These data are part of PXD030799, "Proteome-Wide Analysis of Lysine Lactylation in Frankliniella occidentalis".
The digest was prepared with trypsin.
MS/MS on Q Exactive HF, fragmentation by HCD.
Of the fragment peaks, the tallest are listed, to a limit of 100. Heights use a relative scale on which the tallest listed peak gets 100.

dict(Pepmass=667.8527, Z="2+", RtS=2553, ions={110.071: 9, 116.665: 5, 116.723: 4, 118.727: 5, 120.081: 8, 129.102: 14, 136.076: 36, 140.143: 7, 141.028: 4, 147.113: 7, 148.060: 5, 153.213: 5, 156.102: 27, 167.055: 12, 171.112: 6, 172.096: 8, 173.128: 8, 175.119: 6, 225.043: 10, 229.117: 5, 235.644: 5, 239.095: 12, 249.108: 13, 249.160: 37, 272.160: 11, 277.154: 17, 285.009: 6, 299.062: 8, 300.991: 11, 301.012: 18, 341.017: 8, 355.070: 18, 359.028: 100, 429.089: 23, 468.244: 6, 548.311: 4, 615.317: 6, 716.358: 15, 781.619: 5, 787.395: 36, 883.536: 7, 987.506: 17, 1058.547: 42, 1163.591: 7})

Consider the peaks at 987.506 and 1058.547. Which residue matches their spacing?
The difference is 71.041, which corresponds to alanine (A), residue mass 71.037.

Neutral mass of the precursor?
The m/z less the proton mass (1.00728), all multiplied by 2, is 1333.691 Da.

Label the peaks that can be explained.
[(1058.547, "y9+"), (249.160, "a2+"), (787.395, "y7+"), (136.076, "Y immonium"), (987.506, "y8+"), (277.154, "b2+"), (716.358, "y6+"), (129.102, "y1-H2O+"), (120.081, "F immonium"), (147.113, "y1+"), (615.317, "y5+"), (468.244, "y4+"), (548.311, "b4+")]

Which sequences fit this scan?
  LYAK[Lactyl]ATFTGYK, probability 90%

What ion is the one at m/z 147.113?
The peak at m/z 147.113 is the ion y1+, which here means the last residue (K), charge 1+.

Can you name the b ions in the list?
b2 and b4.